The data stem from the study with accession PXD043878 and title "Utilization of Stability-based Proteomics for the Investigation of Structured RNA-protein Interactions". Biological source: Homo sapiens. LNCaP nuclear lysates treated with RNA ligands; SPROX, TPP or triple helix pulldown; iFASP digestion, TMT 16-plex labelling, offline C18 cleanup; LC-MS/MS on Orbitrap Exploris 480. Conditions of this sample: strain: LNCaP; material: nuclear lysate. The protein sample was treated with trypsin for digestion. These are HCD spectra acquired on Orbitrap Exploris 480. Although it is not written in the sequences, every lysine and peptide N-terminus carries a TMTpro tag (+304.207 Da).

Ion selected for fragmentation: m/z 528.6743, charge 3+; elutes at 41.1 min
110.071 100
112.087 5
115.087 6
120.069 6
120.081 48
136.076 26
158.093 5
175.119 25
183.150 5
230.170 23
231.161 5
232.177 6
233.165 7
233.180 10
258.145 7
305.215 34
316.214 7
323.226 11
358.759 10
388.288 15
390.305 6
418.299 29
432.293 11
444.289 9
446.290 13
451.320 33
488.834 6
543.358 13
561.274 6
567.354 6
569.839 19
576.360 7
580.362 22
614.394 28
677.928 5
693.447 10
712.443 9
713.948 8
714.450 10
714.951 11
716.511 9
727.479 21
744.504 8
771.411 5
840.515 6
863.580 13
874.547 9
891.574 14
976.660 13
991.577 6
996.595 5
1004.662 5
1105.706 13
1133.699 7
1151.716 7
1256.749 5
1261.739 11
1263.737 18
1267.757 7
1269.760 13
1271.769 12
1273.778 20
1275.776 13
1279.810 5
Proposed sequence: RVAIFIEK (confidence 99%)
Modifications: only the fixed ones
Molecular formula: C62[13C]14H128N14[15N]4O17
Bonds covered: 6 of 7
Source protein: Protein RCC2 (RCC2, Q9P258)
Neutral mass: 1583.001 Da
Residues whose order the peaks leave open: V2-A3
Peak labels:
ion	m/z
imm. F	120.081
whole tag	305.215
y1	451.320
b3-17	614.394
y2	580.362
b4-17	727.479
b5	891.574
a5	863.580
a6	976.660
b2-17	543.358
a7	1105.706
b5^2	446.290
y3	693.447
a4	716.511
b5-17	874.547
b4	744.504
b3^2	316.214
b7	1133.699
y4	840.515
b7^2	567.354
imm. R-17	112.087
b6	1004.662
b1^2	231.161